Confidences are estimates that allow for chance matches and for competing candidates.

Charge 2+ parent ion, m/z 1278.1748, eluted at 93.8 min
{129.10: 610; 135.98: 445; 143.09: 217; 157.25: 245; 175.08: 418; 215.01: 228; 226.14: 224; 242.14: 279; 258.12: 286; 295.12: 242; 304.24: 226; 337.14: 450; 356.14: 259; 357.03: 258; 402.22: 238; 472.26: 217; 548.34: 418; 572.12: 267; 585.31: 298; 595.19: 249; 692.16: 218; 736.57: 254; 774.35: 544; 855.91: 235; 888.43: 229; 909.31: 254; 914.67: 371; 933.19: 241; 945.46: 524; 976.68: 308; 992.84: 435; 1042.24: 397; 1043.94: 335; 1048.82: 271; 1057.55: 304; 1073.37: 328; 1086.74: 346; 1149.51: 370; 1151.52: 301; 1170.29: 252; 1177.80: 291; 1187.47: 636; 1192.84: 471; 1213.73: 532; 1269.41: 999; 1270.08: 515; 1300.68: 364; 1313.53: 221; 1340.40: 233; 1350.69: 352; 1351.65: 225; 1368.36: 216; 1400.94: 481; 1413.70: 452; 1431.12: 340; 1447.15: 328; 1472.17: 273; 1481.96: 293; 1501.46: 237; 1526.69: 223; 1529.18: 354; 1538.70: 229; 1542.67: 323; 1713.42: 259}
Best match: SQSVAVSQLLELINKGNPEPFER [very high]
Modified residues: none; Precursor mass error: -1.6 ppm; Matched intensity: 33%; Bonds covered: 14 of 22; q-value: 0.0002; From protein: Maternal DNA replication licensing factor mcm3 (mmcm3, P49739); Location: 759-781; Neutral mass: 2554.335 Da; Residues whose order the peaks leave open: S1-V4, S7-L10, P18-E19, P20-F21
Matched peaks:
{129.10: 610 "n/a"; 135.98: 445 "n/a"; 143.09: 217 "n/a"; 157.25: 245 "n/a"; 175.08: 418 "y1"; 215.01: 228 "n/a"; 226.14: 224 "n/a"; 242.14: 279 "n/a"; 258.12: 286 "n/a"; 295.12: 242 "n/a"; 304.24: 226 "y2"; 337.14: 450 "n/a"; 356.14: 259 "n/a"; 357.03: 258 "n/a"; 402.22: 238 "b4"; 472.26: 217 "n/a"; 548.34: 418 "y4"; 572.12: 267 "n/a"; 585.31: 298 "n/a"; 595.19: 249 "n/a"; 692.16: 218 "n/a"; 736.57: 254 "n/a"; 774.35: 544 "y6"; 855.91: 235 "n/a"; 888.43: 229 "y7"; 909.31: 254 "n/a"; 914.67: 371 "n/a"; 933.19: 241 "n/a"; 945.46: 524 "y8"; 976.68: 308 "n/a"; 992.84: 435 "y17++"; 1042.24: 397 "y18++"; 1043.94: 335 "n/a"; 1048.82: 271 "n/a"; 1057.55: 304 "n/a"; 1073.37: 328 "y9"; 1086.74: 346 "n/a"; 1149.51: 370 "n/a"; 1151.52: 301 "n/a"; 1170.29: 252 "n/a"; 1177.80: 291 "n/a"; 1187.47: 636 "y10"; 1192.84: 471 "n/a"; 1213.73: 532 "n/a"; 1269.41: 999 "prec-H2O++"; 1270.08: 515 "n/a"; 1300.68: 364 "y11"; 1313.53: 221 "n/a"; 1340.40: 233 "n/a"; 1350.69: 352 "b13-H2O"; 1351.65: 225 "b13-H2O isotope"; 1368.36: 216 "n/a"; 1400.94: 481 "n/a"; 1413.70: 452 "y12"; 1431.12: 340 "n/a"; 1447.15: 328 "n/a"; 1472.17: 273 "n/a"; 1481.96: 293 "n/a"; 1501.46: 237 "n/a"; 1526.69: 223 "n/a"; 1529.18: 354 "n/a"; 1538.70: 229 "n/a"; 1542.67: 323 "y13"; 1713.42: 259 "n/a"}

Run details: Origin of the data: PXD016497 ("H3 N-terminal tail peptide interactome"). This one is from Xenopus laevis. Experimental condition: material: egg extract; extract: biotinylated H3.3 N-terminal tail peptide pull-down, streptavidin beads. Enzymatic digestion was performed using trypsin. Which instrument and fragmentation? Orbitrap Fusion and HCD. Fragment m/z values are accurate only to about 0.5.